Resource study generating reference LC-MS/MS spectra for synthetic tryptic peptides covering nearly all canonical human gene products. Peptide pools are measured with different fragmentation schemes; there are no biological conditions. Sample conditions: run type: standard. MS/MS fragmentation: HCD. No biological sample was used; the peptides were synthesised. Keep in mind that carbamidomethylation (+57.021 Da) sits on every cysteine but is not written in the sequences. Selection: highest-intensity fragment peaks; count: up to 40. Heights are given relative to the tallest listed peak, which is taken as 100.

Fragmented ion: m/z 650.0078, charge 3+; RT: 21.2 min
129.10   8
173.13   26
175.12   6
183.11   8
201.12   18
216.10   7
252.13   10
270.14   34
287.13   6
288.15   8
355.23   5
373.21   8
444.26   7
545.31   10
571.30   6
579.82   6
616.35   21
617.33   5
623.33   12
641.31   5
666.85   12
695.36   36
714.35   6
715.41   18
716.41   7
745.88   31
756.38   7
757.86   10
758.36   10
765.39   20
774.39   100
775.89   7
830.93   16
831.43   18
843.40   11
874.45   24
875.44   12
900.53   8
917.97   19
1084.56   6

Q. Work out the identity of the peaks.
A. a2 at 173.13; y1 at 175.12; b2-H2O at 183.11; b2 at 201.12; int. GTG at 216.10; b3-H2O at 270.14; b3 at 288.15; y4 at 444.26; y5 at 545.31; y12-NH3²⁺ at 571.30; y12²⁺ at 579.82; y6 at 616.35; y13²⁺ at 623.33; b15²⁺ at 666.85; y15²⁺ at 695.36; y7 at 715.41; y16²⁺ at 745.88; y17-H2O²⁺ at 765.39; y17²⁺ at 774.39; y18²⁺ at 830.93; y18²⁺ 13C at 831.43; y19²⁺ at 874.45; y9 at 900.53; y20²⁺ at 917.97

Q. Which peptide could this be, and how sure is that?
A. LSSLGTGSSSGNGKVATAPTR
Posterior probability: 99%
Other candidates: none

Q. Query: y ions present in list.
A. y1, y4, y5, y6, y7, y9, y12, y13, y15, y16, y17, y18, y19 and y20.

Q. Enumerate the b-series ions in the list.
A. b2, b3 and b15.

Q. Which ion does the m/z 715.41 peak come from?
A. Assignment for m/z 715.41: y7, i.e. the last 7 residues (VATAPTR), charge 1+.